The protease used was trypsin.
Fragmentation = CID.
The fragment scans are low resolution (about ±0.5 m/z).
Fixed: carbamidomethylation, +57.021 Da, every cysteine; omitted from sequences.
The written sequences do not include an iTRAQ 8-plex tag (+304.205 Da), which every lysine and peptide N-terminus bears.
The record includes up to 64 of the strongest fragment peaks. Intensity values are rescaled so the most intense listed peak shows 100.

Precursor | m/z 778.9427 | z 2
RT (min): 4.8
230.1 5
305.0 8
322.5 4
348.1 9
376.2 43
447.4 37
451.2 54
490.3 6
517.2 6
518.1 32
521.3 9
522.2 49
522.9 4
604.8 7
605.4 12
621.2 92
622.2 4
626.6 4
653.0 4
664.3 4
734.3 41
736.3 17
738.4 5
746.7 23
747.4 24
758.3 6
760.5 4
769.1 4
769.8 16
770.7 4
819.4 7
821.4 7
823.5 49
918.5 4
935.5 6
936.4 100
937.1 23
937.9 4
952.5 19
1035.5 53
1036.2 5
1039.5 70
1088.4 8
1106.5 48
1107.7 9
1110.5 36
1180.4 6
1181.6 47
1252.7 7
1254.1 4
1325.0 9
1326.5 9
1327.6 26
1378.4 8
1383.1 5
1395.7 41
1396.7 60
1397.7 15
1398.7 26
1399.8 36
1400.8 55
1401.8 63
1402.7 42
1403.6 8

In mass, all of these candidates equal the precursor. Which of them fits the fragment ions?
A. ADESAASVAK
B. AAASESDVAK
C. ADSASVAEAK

(B)

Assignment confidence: 0.99
Fragment ions: b7 936.4 | y3 621.2 | y7 1039.5 | y1 451.2 | b8 1035.5 | y5 823.5 | y2 522.2 | b9 1106.5 | y9 1181.6 | b1 376.2 | b5 734.3 | b2 447.4 | y8 1110.5 | b3 518.1 | y6 952.5 | y4 736.3 | prec-H2O 2+ 769.8 | b4 605.4 | b9 isotope 1107.7 | a1 348.1 | b9-H2O 1088.4 | b6 821.4 | a3 490.3 | y6-NH3 935.5 | y3 isotope 622.2 | b7-H2O 918.5